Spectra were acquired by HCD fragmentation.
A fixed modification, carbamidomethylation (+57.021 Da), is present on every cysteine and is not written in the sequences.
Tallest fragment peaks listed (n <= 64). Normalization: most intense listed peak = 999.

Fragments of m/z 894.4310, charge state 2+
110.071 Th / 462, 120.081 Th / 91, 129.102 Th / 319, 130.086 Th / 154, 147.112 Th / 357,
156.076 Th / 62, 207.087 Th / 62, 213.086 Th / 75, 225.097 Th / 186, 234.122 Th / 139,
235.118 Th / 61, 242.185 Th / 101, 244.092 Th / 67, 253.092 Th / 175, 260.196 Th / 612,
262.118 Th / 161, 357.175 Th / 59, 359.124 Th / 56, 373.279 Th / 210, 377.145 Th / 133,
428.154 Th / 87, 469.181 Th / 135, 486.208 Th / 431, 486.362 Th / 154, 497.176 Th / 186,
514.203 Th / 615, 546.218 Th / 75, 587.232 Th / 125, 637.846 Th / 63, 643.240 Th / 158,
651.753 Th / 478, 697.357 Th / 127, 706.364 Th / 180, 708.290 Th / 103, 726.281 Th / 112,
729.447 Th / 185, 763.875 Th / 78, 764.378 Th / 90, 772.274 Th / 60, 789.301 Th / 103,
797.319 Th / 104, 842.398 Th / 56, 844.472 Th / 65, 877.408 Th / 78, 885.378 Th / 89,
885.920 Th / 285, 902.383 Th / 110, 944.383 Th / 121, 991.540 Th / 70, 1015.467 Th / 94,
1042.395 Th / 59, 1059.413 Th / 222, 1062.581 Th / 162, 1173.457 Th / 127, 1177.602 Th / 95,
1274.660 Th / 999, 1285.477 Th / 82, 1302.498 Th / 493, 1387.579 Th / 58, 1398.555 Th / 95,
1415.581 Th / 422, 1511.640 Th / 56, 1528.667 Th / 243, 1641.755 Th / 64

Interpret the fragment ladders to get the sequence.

The precursor ion (m/z 894.4310, charge 2+) has a neutral mass of 1786.847 Da.

y series, C-terminal residue first, counted from water plus a proton (19.018):
y1 147.112: +128.094 = K
y2 260.196: +113.084 = L/I
y3 373.279: +113.083 = L/I
y4 486.362: +113.083 = L/I
y6 729.447: +243.085 = a gap consistent with D + Q, or E + N, or G + W
y7 844.472: +115.025 = D
y8 991.540: +147.068 = F
y9 1062.581: +71.041 = A
y10 1177.602: +115.021 = D
y11 1274.660: +97.058 = P
Last y ion to MH+: 513.19 = a gap (residues unknown)

For the b series, read from the N-terminus and start from a proton (1.007):
b2 262.118: +261.111 = a gap consistent with F + N
b3 377.145: +115.027 = D
b4 514.203: +137.058 = H
b6 726.281: +212.078 = a gap consistent with D + P
b7 797.319: +71.038 = A
b8 944.383: +147.064 = F
b9 1059.413: +115.030 = D
b10 1173.457: +114.044 = N
b11 1302.498: +129.041 = E
b12 1415.581: +113.083 = L/I
b13 1528.667: +113.086 = L/I
b14 1641.755: +113.088 = L/I
Delta mass, final b ion to full peptide (MH+ minus water): 128.09 = K

These steps get as far as [261.111 Da]DHPDAFDNELLLK, leaving the gaps open. L stands for leucine or isoleucine, which have the same mass.

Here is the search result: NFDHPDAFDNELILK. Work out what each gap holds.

Gap 261.111 -> NF (261.111)
Whole peptide: calculated 1786.853 Da, measured 1786.847.

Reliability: firm, 99%
Peak labels:
1274.660 y11
514.203 b4
260.196 y2
1302.498 b11
651.753 b11^2+
110.071 imm. H
486.208 a4
1415.581 b12
147.112 y1
129.102 y1-18
885.920 parent-17^2+
1528.667 b13
1059.413 b9
373.279 y3
497.176 b4-17
225.097 DH-28 internal
729.447 y6
706.364 y12^2+
253.092 DH internal
1062.581 y9
262.118 b2
643.240 b11-17^2+
130.086 y1-17
486.362 y4
234.122 a2
377.145 b3
1173.457 b10
697.357 y12-18^2+
587.232 b10^2+
944.383 b8
726.281 b6
797.319 b7
708.290 b12^2+
242.185 y2-18
1177.602 y10
1398.555 b12-17
120.081 imm. F
764.378 y13^2+ isotope
1285.477 b11-17
763.875 y13^2+
546.218 PDAFD internal
213.086 PD internal
991.540 y8
244.092 NE internal
844.472 y7
1641.755 b14
235.118 HP internal
1042.395 b9-17
357.175 NEL internal
1387.579 a12
1511.640 b13-17